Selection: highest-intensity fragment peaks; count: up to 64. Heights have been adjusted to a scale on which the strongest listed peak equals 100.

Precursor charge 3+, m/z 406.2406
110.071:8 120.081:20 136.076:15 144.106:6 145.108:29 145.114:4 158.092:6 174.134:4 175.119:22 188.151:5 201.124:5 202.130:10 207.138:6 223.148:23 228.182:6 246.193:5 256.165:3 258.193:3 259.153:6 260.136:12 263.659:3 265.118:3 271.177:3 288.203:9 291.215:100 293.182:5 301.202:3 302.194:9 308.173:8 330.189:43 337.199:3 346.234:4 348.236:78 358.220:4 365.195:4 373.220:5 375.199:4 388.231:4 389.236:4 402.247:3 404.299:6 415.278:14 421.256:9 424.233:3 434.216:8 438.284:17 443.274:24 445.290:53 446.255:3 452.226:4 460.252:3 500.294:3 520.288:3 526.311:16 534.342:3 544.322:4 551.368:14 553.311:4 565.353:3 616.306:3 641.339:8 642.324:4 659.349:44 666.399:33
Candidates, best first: {"[iTRAQ4plex]-GQLTDIPGK[iTRAQ4plex]": 0.99}
Formula: C48[13C]6H93N13[15N]2O16 | Calculated mass: 1215.7067 Da | Bond coverage: 8 of 8 | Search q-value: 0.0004 | Source protein: Lysophospholipid acyltransferase 5 (Lpcat3, Q91V01) | Protein positions: 214-222 | Taxon: Mus musculus | Neutral mass: 1215.700 Da | Residues whose order the peaks leave open: none
Identified fragments:
291.215,y1
348.236,y2
445.290,y3
223.148,y3^2+
202.130,b1
330.189,b2
443.274,b3
544.322,b4
659.349,b5
271.177,y4-17^2+
526.311,b4-18
641.339,b5-18
642.324,b5-17
174.134,a1
302.194,a2
415.278,a3
145.108,whole tag

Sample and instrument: Organism: Mus musculus. Conditions of this sample: material: sperm; itraq mix: Cmtm4 knockout and wild type. The enzyme used for digestion was trypsin. Spectra were acquired on Q Exactive.